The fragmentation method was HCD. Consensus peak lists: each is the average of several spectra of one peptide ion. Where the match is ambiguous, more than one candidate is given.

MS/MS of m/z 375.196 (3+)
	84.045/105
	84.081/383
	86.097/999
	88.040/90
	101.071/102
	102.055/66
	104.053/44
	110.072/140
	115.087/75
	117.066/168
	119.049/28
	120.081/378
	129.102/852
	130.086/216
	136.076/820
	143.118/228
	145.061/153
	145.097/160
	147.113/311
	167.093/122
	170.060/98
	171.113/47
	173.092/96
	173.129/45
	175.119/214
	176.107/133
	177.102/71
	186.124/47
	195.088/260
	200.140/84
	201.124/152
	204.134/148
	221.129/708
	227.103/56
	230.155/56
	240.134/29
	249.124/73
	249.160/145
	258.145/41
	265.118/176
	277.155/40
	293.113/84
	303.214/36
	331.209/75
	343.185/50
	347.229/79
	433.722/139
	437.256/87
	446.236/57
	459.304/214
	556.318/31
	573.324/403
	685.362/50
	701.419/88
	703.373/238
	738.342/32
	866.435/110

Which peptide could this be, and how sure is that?
SGLYEDGVRK
Est. probability: 0.99

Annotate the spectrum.
  84.045 imm E-H2O
  84.081 imm K-NH3
  86.097 imm L/I
  88.040 imm D
  102.055 imm E
  117.066 a2
  129.102 y1-H2O
  130.086 y1-NH3
  136.076 imm Y
  145.061 b2
  147.113 y1
  230.155 y4^2+
  240.134 b3-H2O
  258.145 b3
  303.214 y2
  343.185 y6-H2O^2+
  433.722 y7^2+
  459.304 y4
  556.318 y5-H2O
  685.362 y6-H2O
  703.373 y6
  866.435 y7

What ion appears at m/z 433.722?
Peak m/z 433.722 -> y7^2+: the last 7 residues (YEDGVRK), charge 2+.

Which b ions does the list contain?
b2 and b3.